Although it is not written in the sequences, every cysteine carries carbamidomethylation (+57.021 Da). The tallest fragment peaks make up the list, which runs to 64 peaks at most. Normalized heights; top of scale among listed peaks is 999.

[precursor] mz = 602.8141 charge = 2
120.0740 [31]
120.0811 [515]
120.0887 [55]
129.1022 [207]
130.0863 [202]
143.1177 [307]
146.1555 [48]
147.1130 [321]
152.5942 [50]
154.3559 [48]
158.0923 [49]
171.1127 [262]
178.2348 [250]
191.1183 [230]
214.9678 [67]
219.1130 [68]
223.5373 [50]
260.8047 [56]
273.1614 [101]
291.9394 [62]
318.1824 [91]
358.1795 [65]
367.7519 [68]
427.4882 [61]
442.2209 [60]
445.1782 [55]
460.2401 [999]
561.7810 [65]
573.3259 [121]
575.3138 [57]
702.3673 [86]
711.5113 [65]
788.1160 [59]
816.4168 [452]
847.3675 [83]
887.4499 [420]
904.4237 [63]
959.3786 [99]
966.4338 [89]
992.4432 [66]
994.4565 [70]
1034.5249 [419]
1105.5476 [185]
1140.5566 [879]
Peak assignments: 120.0811 -> imm(F) | 129.1022 -> y1-H2O | 130.0863 -> y1-NH3 | 143.1177 -> a2 | 147.1130 -> y1 | 171.1127 -> b2 | 191.1183 -> AF-CO internal | 219.1130 -> AF internal | 318.1824 -> b3 | 460.2401 -> y4 | 573.3259 -> y5 | 702.3673 -> y6 | 816.4168 -> y7 | 887.4499 -> y8 | 1034.5249 -> y9 | 1105.5476 -> y10
Proposed peptide: VAFANELPSEK, high, 99%
Mods: none
Formula: C54H85N13O18
Calculated monoisotopic mass: 1203.6136 Da
Intensity explained: 64%
Backbone bonds with an ion: 8 of 10
Taxon: Trichoplusia ni
Neutral mass: 1203.614 Da
Order not shown by the fragments: P8-E10

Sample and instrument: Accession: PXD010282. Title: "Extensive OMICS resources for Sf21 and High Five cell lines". Species listed for the study: Spodoptera frugiperda and Trichoplusia ni. Experimental condition: strain: High Five; material: cells; extract: tryptic peptides, high pH reversed-phase prefractionated; method: MaxQuant Andromeda peak list, HCD FTMS. The digest was prepared with trypsin. These are deconvoluted peaks, so an ion of higher charge, the precursor included, can appear at its 1+ m/z.